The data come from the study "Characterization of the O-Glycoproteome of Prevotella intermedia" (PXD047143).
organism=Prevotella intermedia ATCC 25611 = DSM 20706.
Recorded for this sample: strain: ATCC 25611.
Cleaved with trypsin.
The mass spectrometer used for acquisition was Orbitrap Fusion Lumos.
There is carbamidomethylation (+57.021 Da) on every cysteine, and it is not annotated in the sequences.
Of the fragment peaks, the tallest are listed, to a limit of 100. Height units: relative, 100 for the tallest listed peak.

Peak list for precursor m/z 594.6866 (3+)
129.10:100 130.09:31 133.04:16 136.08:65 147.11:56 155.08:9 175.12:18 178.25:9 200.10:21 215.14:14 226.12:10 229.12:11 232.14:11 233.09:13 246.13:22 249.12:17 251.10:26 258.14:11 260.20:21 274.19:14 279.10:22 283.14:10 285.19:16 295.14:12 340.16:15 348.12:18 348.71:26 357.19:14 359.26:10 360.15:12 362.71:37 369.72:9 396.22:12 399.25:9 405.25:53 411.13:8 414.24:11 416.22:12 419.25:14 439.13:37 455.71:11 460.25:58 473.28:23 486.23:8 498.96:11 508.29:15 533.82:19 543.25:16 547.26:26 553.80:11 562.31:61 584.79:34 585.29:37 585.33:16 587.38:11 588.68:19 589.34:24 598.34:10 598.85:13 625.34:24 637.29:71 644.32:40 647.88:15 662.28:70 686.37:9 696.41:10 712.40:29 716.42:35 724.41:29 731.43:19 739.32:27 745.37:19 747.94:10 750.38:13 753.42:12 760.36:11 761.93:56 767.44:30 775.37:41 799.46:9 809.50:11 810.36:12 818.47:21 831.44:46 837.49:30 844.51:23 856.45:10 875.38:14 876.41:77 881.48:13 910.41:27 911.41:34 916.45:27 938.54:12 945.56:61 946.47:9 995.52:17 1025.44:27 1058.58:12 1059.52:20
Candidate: NRKPEVITKEVEVIK [0.99]
PTMs: none | Chemical formula: C79H140N22O24 | Calculated mass: 1781.0411 Da | Precursor error: -1.7 ppm | Matched intensity: 32% | Cleavages seen: 11 of 14 | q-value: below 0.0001 | Residues whose order the peaks leave open: N1-K3, P4-E5
Assigned peaks: {"y1-H2O+": 129.10, "y1-NH3+": 130.09, "y1+": 147.11, "y2+": 260.20, "y3+": 359.26, "b6++": 362.71, "b3+": 399.25, "b7++": 419.25, "y8++": 473.28, "b9++": 533.82, "y5+": 587.38, "p-H2O+++": 588.68, "b10++": 598.34, "b10++ M+1": 598.85, "b5+": 625.34, "b11++": 647.88, "a6+": 696.41, "b12++": 712.40, "y6+": 716.42, "b6+": 724.41, "y13-NH3++": 747.94, "b13-NH3++": 753.42, "b13++": 761.93, "a7+": 809.50, "b14++": 818.47, "b7+": 837.49, "y7+": 844.51, "b8+": 938.54, "y8+": 945.56}